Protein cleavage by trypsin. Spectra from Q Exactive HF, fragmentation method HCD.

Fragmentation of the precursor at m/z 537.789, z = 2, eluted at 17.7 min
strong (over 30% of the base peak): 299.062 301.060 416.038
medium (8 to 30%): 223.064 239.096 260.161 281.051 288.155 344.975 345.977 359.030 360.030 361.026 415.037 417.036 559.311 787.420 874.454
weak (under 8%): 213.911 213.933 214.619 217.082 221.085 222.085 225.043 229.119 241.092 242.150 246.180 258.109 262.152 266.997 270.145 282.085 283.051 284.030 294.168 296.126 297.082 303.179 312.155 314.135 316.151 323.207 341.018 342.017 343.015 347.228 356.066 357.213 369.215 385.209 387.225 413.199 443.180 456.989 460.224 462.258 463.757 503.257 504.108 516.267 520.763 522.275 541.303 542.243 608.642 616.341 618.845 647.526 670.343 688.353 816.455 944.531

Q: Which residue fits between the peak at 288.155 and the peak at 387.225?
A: The gap is 99.070, which matches valine (V), residue mass 99.068.

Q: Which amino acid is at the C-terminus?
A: K, that is, lysine.

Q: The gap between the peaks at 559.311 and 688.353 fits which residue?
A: The gap comes to 129.042. The residue that fits is glutamate (E), residue mass 129.043.

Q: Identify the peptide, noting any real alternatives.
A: K[Lactyl]SVEPSEVK (fairly confident)

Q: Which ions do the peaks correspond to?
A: 246.180 -> y2 | 260.161 -> a2 | 270.145 -> b2-H2O | 288.155 -> b2 | 296.126 -> internal EPS-H2O | 314.135 -> internal EPS | 316.151 -> internal SVE | 357.213 -> y3-H2O | 369.215 -> b3-H2O | 385.209 -> y7-H2O++ | 387.225 -> b3 | 443.180 -> internal EPSE | 462.258 -> y4 | 516.267 -> b4 | 541.303 -> y5-H2O | 559.311 -> y5 | 670.343 -> y6-H2O | 688.353 -> y6 | 787.420 -> y7 | 874.454 -> y8

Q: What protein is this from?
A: Serine/Arginine-related protein 53 (RSRC1, Q96IZ7), residues 253 to 261.

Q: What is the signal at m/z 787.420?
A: The peak at m/z 787.420 is the ion y7, which here means the last 7 residues (VEPSEVK), charge 1+.